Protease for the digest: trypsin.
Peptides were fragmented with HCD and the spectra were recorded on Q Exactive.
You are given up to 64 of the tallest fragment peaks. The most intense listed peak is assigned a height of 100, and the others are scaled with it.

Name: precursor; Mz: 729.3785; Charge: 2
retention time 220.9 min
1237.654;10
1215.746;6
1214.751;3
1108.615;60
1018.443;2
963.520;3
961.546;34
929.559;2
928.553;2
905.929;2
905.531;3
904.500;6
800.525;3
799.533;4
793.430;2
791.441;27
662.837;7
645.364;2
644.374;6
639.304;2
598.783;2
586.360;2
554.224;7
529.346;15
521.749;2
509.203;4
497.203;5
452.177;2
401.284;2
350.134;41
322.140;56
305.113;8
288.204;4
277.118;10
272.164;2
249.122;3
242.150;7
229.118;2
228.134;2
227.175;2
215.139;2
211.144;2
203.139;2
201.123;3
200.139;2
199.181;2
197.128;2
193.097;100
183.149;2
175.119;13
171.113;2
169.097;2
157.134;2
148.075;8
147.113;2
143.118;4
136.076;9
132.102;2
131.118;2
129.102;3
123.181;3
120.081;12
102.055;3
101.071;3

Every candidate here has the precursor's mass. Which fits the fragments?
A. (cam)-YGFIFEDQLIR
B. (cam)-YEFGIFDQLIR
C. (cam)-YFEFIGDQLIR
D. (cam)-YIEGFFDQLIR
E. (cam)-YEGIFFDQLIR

It's B: (cam)-YEFGIFDQLIR. The b and y ion matches total 6 for A, 12 for B, 8 for C, 7 for D and 9 for E.

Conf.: 85%
Fragment annotation:
mz,ion
101.071,Q immonium
102.055,E immonium
120.081,F immonium
136.076,Y immonium
143.118,int. GI-CO
171.113,int. GI
175.119,y1
193.097,a1
199.181,int. LI-CO
227.175,int. LI
242.150,int. QL
249.122,int. EF-CO
277.118,int. EF
288.204,y2
322.140,a2
350.134,b2
401.284,y3
497.203,b3
529.346,y4
554.224,b4
644.374,y5
791.441,y6
961.546,y8
1108.615,y9
1237.654,y10